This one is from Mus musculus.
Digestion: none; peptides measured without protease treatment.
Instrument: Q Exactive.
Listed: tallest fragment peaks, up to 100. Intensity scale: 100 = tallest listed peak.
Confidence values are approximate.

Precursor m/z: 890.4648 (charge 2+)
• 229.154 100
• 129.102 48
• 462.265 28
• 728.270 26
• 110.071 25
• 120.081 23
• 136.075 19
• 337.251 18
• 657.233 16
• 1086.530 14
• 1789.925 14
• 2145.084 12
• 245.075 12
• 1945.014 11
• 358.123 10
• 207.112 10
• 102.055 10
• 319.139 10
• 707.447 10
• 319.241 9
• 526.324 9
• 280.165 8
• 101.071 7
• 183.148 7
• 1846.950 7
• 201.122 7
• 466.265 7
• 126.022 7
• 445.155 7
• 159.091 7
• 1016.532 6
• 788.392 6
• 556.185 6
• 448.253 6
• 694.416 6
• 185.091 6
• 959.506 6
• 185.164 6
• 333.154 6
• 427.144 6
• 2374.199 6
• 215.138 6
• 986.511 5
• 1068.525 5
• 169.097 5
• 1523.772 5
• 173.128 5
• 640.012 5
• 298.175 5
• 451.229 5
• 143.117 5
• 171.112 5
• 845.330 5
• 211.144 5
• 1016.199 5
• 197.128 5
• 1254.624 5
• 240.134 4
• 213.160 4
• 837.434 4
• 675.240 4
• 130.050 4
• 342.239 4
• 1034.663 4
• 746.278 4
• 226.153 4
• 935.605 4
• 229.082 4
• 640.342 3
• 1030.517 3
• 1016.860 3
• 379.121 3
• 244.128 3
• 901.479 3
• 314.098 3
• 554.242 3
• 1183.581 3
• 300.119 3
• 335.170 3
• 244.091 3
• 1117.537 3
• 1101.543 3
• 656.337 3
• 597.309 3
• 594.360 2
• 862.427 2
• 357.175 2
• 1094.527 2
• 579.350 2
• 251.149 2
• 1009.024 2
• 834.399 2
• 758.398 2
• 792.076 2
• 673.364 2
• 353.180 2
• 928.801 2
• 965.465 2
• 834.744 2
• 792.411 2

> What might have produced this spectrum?
[+42.0106]-ADESETAVKLPAPSLPL (confidence 0.90)

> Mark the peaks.
229.154 y2, 728.270 b7-H2O, 657.233 b6-H2O, 1086.530 b10, 358.123 b3, 102.055 imm(E), 526.324 y5, 280.165 internal PSL-H2O, 466.265 internal PAPSL, 445.155 b4, 556.185 b5-H2O, 694.416 y7, 427.144 b4-H2O, 1068.525 b10-H2O, 298.175 internal PSL, 211.144 y2-H2O, 1254.624 b12, 675.240 b6, 342.239 y3, 1034.663 y10, 746.278 b7, 229.082 b2, 1183.581 b11, 579.350 y6-H2O, 353.180 internal PAPS

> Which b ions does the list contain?
b2, b3, b4, b6, b7, b10, b11 and b12.

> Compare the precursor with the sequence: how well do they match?
Theory gives m/z 890.4724; the error is then -8.5 ppm.

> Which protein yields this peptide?
Glycylpeptide N-tetradecanoyltransferase 1 (Nmt1, O70310), residues 2 to 18.